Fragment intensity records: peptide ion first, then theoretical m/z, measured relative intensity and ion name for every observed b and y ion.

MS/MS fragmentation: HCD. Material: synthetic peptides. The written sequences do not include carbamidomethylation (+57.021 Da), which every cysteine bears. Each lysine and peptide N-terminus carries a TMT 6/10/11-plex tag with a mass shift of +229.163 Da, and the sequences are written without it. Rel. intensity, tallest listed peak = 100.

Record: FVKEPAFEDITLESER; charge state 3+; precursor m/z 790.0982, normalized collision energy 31
175.119	30	y1
377.239	6	b1
391.194	24	y3
417.286	5	b3(2+)
476.307	6	b2
481.807	87	b4(2+)
520.236	5	y4
565.852	40	b6(2+)
633.320	7	y5
639.387	22	b7(2+)
703.908	15	b8(2+)
734.368	7	y6
761.421	100	b9(2+)
817.963	24	b10(2+)
847.452	39	y7
868.487	37	b11(2+)
925.029	7	b12(2+)
946.994	18	y14(2+)
962.479	18	y8
989.551	31	b13(2+)
996.528	15	y15(2+)
1033.067	5	b14(2+)
1091.521	16	y9
1097.588	16	b15(2+)
1238.590	17	y10
1406.680	36	y12

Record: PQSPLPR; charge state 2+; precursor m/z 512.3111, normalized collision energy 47
175.119	47	y1
272.172	38	y2
455.282	48	b2
482.309	29	y4
542.314	100	b3
569.341	15	y5
639.366	7	b4
697.399	7	y6
752.450	15	b5

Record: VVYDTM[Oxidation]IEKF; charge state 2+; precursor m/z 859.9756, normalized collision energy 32
329.239	100	b1
428.307	75	b2
523.344	50	y2
591.370	28	b3
652.387	30	y3
706.397	93	b4
765.471	19	y4
777.436	30	b9(2+)
807.445	21	b5
912.506	5	y5
954.480	8	b6
1013.554	18	y6
1067.564	5	b7
1128.581	10	y7
1196.607	7	b8
1291.644	18	y8
1390.713	18	y9

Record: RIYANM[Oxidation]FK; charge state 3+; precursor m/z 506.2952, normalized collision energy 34
193.639	17	b1(2+)
250.181	2	b2(2+)
262.176	7	y2(2+)
331.713	12	b3(2+)
335.693	8	y3(2+)
367.232	16	b4(2+)
376.276	97	y1
386.271	6	b1
424.253	50	b5(2+)
497.771	24	b6(2+)
523.344	100	y2
571.305	6	b7(2+)
662.419	3	b3
670.380	30	y3
733.456	8	b4
784.422	4	y4
847.499	9	b5
855.460	3	y5

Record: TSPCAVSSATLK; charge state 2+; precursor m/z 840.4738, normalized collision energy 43
331.218	91	b1
376.276	100	y1
418.250	71	b2
489.360	37	y2
590.407	32	y3
661.445	20	y4
675.333	48	b4
746.370	50	b5
748.477	21	y5
835.509	51	y6
845.439	29	b6
932.471	13	b7
934.577	16	y7
1005.614	8	y8
1090.540	17	b9
1262.698	16	y10

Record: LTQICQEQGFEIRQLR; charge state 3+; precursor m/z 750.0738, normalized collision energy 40
175.119	57	y1
286.685	5	y4(2+)
288.203	9	y2
343.254	25	b1
416.262	16	y3
444.302	29	b2
481.283	2	y7(2+)
509.793	5	y8(2+)
572.363	100	y4
573.823	14	y9(2+)
638.344	3	y10(2+)
685.447	57	y5
702.373	3	y11(2+)
782.388	7	y12(2+)
814.489	2	y6
838.930	5	y13(2+)
845.475	20	b5
902.960	6	y14(2+)
916.980	3	b13(2+)
953.484	13	y15(2+)
961.558	2	y7
973.534	11	b6
981.009	2	b14(2+)
1018.579	5	y8
1037.551	6	b15(2+)
1102.576	9	b7
1146.638	4	y9
1230.635	3	b8
1275.680	2	y10
1287.656	2	b9
1403.739	1	y11
1563.770	3	y12

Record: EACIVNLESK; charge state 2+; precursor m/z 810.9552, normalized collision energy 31
359.213	28	b1
376.276	10	y1
430.250	15	b2
463.308	35	y2
590.281	22	b3
592.350	21	y3
703.365	30	b4
705.434	13	y4
802.433	100	b5
819.477	33	y5
916.476	15	b6
918.546	28	y6
1029.560	14	b7
1031.630	9	y7
1158.603	21	b8
1191.661	13	y8
1245.635	6	b9
1262.698	18	y9

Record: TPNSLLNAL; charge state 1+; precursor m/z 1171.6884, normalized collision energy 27
317.182	1	y3
331.218	54	b1
542.314	18	b3
629.346	30	b4
742.430	83	b5
841.478	93	y8
855.514	100	b6
969.557	79	b7
1040.594	92	b8

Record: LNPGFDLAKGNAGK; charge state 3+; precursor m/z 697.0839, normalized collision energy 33
343.254	58	b1
376.276	7	y1
433.297	16	y2
457.297	72	b2
504.334	8	y3
516.832	14	y6(2+)
552.351	14	y7(2+)
554.350	2	b3
608.893	100	y8(2+)
611.371	3	b4
618.377	5	y4
666.406	9	y9(2+)
675.399	21	y5
707.927	18	b9(2+)
736.437	4	b10(2+)
739.940	4	y10(2+)
758.440	2	b5
768.451	5	y11(2+)
793.459	4	b11(2+)
816.977	43	y12(2+)
828.977	4	b12(2+)
857.488	2	b13(2+)
873.467	17	b6
873.999	22	y13(2+)
986.551	2	b7
1032.657	2	y6
1057.588	2	b8
1103.694	1	y7